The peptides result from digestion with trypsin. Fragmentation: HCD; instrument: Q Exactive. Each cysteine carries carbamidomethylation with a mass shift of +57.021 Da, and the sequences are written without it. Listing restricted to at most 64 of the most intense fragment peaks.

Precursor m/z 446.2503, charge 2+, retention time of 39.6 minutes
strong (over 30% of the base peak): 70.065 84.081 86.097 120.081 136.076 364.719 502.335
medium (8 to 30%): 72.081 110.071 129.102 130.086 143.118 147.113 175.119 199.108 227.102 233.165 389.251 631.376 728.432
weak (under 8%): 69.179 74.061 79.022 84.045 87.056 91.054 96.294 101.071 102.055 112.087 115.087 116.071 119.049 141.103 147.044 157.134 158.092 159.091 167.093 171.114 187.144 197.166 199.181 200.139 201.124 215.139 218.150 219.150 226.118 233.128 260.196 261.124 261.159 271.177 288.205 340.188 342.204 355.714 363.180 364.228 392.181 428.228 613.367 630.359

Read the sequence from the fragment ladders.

A precursor at m/z 446.2503 with charge 2+ means a neutral mass of 890.486 Da.

With water plus a proton (19.018) as the starting point, the y ladder from the C-terminus reads:
y1 175.119: +156.101 = R
y2 288.205: +113.086 = L/I
y3 389.251: +101.046 = T
y4 502.335: +113.084 = L/I
y5 631.376: +129.041 = a mass that would fit E
y6 728.432: +97.056 = P
Remainder from the last y ion to MH+: 163.06 = Y

Together the steps give YP{129.041}LTLR, with each open stretch written as its mass. L stands for leucine or isoleucine, which have the same mass.

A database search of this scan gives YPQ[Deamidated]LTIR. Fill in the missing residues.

- Q[Deamidated]: calculated 129.043, observed 129.041
Peptide mass: 890.486 Da (calculated).

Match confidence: 99%
Ions assigned: y1 +R (175.119), y2 +I (288.205), y3 +T (389.251), y4 +L (502.335), y5 +Q[Deamidated] (631.376), y6 +P (728.432), y6^2 (364.719), b2 +YP (261.124), y1-17 (158.092), y2-17 (271.177), y5-18 (613.367), y6-18^2 (355.714), a2 (233.128), int LT-28 (187.144), int PQ[Deamidated]-28 (199.108), int LT (215.139), int PQ[Deamidated] (227.102), int PQ[Deamidated]L (340.188), Imm-P (70.065), Imm-T (74.061), Imm-L/I (86.097), Imm-R-17 (112.087), Imm-Y (136.076)